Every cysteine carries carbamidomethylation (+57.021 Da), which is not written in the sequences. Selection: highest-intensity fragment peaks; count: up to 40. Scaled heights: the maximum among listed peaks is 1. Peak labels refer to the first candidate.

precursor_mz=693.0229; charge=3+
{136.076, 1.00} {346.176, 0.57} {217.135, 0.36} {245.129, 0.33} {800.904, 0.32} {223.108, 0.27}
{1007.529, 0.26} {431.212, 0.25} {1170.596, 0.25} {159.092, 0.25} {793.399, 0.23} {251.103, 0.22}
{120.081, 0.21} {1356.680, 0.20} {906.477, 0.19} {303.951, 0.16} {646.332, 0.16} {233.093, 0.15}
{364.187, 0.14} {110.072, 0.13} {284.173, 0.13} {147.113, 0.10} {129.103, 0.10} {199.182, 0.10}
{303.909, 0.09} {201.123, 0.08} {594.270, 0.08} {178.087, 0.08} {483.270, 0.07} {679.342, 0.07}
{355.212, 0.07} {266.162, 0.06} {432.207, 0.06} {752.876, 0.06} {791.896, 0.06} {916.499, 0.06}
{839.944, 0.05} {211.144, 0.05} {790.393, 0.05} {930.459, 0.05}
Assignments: {"Imm-H": 110.07, "Imm-F": 120.08, "y_1-H2O": 129.10, "Imm-Y": 136.08, "y_1": 147.11, "Imm-W": 159.09, "SL internal": 201.12, "LP internal": 211.14, "PF-CO internal": 217.14, "a_2": 223.11, "b_2-H2O": 233.09, "PF internal": 245.13, "b_2": 251.10, "y_2-H2O": 266.16, "y_2": 284.17, "b_3-H2O": 346.18, "y_3": 355.21, "b_3": 364.19, "PFW internal": 431.21, "y_4": 483.27, "PFWY internal": 594.27, "y_5": 646.33, "y_12-H2O²⁺": 791.90, "y_6": 793.40, "y_12²⁺": 800.90, "y_7": 906.48, "y_8": 1007.53, "y_9": 1170.60, "y_10": 1356.68}
Sequence: YSLLPFWYTLFYQAHK
Reliability: 99%
Not ruled out: -
PTMs: none
Chemical formula: C106H141N21O23
Calculated mass: 2076.0509 Da
Intensity explained: 88%
Protein match: Neutral alpha-glucosidase AB (Ganab, Q8BHN3)
Location: 705-720
Organism: Mus musculus
Observed mass: 2076.047 Da
Stretches of unproven order: Y1-S2, P5-F6

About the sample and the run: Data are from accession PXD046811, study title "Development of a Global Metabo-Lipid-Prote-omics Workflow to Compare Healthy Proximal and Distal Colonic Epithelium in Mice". The sample was taken from Mus musculus. Cleavage enzyme: trypsin. Fragmentation was carried out by HCD, with Q Exactive HF-X as the instrument.